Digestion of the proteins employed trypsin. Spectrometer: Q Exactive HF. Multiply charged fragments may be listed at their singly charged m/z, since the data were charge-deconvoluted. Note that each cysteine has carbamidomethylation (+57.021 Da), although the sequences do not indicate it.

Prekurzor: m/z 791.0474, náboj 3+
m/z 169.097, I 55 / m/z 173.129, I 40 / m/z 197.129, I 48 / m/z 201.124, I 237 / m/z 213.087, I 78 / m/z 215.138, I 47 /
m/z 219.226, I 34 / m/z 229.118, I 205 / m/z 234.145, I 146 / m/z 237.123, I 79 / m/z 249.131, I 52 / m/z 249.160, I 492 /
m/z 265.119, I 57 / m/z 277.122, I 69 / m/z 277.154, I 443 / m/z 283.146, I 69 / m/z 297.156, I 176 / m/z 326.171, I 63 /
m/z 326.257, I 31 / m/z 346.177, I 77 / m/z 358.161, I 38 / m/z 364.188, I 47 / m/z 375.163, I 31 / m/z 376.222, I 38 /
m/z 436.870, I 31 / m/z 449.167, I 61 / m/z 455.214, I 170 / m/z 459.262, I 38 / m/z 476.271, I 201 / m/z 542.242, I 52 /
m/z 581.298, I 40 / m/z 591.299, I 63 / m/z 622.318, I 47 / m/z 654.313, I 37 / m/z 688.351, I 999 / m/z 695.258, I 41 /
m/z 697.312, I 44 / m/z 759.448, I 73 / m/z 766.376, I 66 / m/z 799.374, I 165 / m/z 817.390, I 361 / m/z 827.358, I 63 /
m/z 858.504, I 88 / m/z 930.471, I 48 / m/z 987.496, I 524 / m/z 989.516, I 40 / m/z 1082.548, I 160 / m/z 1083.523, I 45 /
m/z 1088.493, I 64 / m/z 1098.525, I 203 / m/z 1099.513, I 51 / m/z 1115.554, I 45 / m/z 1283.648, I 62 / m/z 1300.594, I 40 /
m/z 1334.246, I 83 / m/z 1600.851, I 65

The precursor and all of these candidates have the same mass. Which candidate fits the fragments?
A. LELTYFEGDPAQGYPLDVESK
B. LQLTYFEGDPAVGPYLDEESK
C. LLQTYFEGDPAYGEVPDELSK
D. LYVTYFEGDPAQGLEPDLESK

D, i.e. LYVTYFEGDPAQGLEPDLESK. Matched b and y ion counts: 1 for A, 1 for B, 4 for C and 12 for D.

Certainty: 99%
Identified fragments:
688.351 y6
987.496 y9
249.160 a2
277.154 b2
817.390 y7
201.124 internal-VT
229.118 internal-DL
1098.525 y10-NH3
476.271 y4
297.156 internal-PAQ
455.214 internal-LEPD
799.374 y7-H2O
234.145 y2
237.123 internal-TY-CO
213.087 internal-DP
346.177 internal-YVT-H2O
1088.493 b9
591.299 y5
326.171 internal-PDL
1283.648 y12
449.167 internal-FEGD
265.119 internal-TY
169.097 internal-PA
542.242 internal-PDLES
930.471 y8
622.318 b5-H2O
364.188 internal-YVT
1115.554 y10
173.129 internal-VT-CO
459.262 b4-H2O
358.161 internal-DLE
376.222 b3